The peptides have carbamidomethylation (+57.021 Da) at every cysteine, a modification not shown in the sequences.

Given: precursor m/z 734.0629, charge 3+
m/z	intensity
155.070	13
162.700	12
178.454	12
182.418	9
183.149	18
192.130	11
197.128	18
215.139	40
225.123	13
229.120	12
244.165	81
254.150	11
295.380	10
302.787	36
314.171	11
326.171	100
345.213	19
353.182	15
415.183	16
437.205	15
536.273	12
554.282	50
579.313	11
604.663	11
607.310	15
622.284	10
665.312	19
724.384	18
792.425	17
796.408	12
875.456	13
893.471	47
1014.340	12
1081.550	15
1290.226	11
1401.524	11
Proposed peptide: ELDPLDIDAVLLTGGVSFTPK
Confidence in the match: 0.90
Modifications: none
Monoisotopic mass: 2199.1675 Da
Precursor error: -0.3 ppm
Matched intensity: 62%
Backbone bonds with an ion: 7 of 20
Taxon: Saccharomyces cerevisiae
Measured neutral mass: 2199.167 Da
Explained peaks: {"a2": 215.139, "b2-H2O": 225.123, "y2": 244.165, "int(LDP)": 326.171, "y3": 345.213, "int(DIDA)": 415.183, "b4-H2O": 437.205, "int(PLDID)": 554.282, "y5": 579.313, "b6-H2O": 665.312, "y8": 792.425, "b7": 796.408, "y9-H2O": 875.456, "y9": 893.471, "b10": 1081.550}

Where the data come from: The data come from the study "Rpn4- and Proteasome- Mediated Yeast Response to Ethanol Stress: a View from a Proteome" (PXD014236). Source organism: Saccharomyces cerevisiae. Cells lysed by sonication in ProteaseMAX, reduced, alkylated, trypsin digested, desalted on Oasis HLB. Nano LC C18 (120 min gradient) on Q Exactive HF, DDA top 15. Sample details: medium: YPD. The digest was prepared with trypsin. Instrument used: Q Exactive HF.